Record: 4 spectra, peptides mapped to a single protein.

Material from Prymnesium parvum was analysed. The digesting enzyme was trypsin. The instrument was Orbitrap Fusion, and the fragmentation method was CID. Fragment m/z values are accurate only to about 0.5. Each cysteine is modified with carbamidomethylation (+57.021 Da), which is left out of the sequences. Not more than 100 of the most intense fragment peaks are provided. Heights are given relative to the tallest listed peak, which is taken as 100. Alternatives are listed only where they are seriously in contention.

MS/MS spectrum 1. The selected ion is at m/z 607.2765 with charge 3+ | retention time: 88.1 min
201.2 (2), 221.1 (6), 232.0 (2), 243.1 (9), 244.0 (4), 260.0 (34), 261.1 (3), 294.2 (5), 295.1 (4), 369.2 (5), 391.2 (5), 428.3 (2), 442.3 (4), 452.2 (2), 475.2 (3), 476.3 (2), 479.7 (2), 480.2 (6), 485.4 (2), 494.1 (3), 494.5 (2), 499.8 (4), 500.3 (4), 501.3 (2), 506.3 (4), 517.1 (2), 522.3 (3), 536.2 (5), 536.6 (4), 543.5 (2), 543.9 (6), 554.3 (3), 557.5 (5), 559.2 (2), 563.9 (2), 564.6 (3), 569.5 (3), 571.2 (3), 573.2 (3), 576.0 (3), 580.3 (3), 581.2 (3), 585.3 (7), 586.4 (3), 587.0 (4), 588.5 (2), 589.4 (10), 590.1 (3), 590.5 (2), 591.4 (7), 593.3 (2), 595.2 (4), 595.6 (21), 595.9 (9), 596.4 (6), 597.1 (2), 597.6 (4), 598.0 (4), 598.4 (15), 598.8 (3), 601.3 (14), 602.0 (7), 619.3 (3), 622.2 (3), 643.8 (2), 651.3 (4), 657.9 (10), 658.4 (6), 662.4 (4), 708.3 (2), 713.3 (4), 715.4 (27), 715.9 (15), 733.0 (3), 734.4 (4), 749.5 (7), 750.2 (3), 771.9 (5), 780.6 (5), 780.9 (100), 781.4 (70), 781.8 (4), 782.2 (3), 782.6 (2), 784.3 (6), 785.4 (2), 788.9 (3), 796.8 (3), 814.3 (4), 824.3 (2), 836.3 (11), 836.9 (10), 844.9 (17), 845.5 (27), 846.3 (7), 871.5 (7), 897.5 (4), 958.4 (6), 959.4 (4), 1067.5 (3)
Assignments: 294.2 y2, 536.2 y4, 651.3 y5, 814.3 y6, 871.5 y7, 958.4 y8, 657.9 y11^2, 715.4 y12^2, 780.9 y13^2, 844.9 y14^2, 260.0 b2, 391.2 b3, 506.3 b4, 619.3 b5, 734.4 b6, 243.1 b2-NH3, 836.3 y14-H2O^2 or y14-NH3^2, 959.4 y8 isotope
Proposed peptide: MQMDIDKSGYDEIFK, probability 99%

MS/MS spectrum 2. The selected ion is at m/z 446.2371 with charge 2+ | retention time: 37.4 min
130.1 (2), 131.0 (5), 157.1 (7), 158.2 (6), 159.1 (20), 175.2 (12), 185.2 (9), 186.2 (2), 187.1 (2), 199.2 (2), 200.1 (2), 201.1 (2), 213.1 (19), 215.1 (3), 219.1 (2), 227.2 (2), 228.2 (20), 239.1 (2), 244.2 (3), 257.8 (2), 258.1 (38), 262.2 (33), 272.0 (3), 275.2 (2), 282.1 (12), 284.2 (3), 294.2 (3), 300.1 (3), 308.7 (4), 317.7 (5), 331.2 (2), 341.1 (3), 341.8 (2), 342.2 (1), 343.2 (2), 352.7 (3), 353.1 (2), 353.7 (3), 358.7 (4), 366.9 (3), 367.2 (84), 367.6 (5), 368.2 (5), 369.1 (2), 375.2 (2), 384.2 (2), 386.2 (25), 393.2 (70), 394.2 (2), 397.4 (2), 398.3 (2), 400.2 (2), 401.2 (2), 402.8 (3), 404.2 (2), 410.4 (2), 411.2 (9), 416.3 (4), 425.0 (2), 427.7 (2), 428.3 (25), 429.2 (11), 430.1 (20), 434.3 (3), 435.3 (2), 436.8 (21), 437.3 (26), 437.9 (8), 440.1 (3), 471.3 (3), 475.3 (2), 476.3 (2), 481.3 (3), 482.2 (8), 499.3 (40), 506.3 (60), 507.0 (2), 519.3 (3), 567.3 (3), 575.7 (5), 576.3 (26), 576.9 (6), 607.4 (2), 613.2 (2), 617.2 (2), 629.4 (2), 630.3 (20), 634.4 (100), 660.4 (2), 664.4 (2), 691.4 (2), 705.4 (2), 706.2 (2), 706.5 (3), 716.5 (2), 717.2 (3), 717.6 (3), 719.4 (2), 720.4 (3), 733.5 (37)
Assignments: 175.2 y1, 262.2 y2, 393.2 y3, 506.3 y4, 634.4 y5, 733.5 y6, 367.2 y6^2, 159.1 b2, 258.1 b3, 386.2 b4, 499.3 b5, 630.3 b6, 157.1 y1-H2O, 244.2 y2-H2O, 481.3 b5-H2O, 131.0 a2, 471.3 a5, 437.3 p-H2O^2, 394.2 y3 isotope
Proposed peptide: SAVQIMSR, probability 99%

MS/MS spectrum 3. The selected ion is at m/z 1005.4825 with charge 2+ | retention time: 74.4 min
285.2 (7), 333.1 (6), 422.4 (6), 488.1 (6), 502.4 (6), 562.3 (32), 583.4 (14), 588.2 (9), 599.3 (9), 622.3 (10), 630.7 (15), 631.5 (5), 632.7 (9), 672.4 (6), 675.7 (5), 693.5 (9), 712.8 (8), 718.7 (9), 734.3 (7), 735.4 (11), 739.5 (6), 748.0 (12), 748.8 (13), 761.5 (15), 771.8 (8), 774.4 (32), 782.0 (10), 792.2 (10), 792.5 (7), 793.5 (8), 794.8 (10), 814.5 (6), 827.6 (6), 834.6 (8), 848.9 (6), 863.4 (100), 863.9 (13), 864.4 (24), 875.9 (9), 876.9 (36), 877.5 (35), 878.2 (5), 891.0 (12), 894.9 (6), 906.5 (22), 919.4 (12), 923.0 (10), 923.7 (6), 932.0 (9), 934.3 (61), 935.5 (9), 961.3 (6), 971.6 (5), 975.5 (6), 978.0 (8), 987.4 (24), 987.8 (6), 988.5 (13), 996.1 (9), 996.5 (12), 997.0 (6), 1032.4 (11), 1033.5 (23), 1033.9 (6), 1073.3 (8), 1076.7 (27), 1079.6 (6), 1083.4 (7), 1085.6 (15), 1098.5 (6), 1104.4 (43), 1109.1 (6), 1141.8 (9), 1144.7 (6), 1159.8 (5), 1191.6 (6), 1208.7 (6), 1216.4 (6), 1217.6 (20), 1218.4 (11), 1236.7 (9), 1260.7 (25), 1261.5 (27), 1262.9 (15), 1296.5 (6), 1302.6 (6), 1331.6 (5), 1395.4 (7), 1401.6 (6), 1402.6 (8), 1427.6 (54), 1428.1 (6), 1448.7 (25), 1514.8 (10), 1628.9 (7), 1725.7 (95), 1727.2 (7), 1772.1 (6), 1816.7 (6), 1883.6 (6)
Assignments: 562.3 y5, 774.4 y7, 934.3 y8, 1033.5 y9, 1104.4 y10, 1217.6 y11, 1427.6 y13, 1514.8 y14, 1628.9 y15, 1725.7 y16, 863.4 y16^2, 932.0 y17^2, 285.2 b2, 583.4 b5, 793.5 b7, 906.5 b8, 1076.7 b10, 1236.7 b11, 1448.7 b13, 488.1 y4-NH3, 748.8 y14-H2O^2, 923.0 y17-H2O^2, 1208.7 a11, 996.5 p-H2O^2, 935.5 y8 isotope, 1218.4 y11 isotope
Proposed peptide: FHPNSPILAVCPDGCVAR, probability 99%

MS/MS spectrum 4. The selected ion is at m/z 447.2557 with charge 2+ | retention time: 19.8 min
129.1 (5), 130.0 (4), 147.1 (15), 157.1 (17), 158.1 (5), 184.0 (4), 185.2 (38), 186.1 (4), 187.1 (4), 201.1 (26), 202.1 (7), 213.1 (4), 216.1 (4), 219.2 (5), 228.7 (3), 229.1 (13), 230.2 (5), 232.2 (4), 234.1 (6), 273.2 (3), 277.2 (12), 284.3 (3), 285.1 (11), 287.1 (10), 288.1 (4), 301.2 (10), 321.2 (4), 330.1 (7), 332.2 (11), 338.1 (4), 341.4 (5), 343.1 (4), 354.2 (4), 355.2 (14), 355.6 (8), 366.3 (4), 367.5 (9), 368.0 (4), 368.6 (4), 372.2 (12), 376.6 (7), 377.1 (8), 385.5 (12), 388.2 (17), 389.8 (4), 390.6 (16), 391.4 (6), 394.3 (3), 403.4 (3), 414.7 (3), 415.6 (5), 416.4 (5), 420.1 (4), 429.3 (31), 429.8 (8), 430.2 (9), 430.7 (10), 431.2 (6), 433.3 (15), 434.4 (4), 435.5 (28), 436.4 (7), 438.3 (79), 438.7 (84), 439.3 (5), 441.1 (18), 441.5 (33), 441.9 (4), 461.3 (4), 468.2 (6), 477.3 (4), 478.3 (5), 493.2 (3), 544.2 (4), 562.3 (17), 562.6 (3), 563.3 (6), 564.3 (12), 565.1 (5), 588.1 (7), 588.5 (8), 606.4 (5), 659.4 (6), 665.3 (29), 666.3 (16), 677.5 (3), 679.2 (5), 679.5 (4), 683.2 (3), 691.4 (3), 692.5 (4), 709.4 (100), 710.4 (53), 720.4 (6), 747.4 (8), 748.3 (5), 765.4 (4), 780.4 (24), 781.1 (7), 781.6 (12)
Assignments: 147.1 y1, 433.3 y4, 709.4 y6, 355.2 y6^2, 780.4 y7, 185.2 b2, 461.3 b4, 747.4 b7, 129.1 y1-H2O, 691.4 y6-H2O, 157.1 a2, 332.2 y3 or b3, 562.3 b5 or y5, 438.7 p-H2O^2, 434.4 y4 isotope, 710.4 y6 isotope
Proposed peptide: IAFETGKK, probability 99%

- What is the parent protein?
  Pyruvate kinase (AB1Y20_000413, A0AB34K904).

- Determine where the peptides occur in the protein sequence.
  SAVQIMSR (357-364), MQMDIDKSGYDEIFK (372-386), FHPNSPILAVCPDGCVAR (436-453), IAFETGKK (479-486).

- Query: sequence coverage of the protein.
  A total of 49 of 530 residues (9%).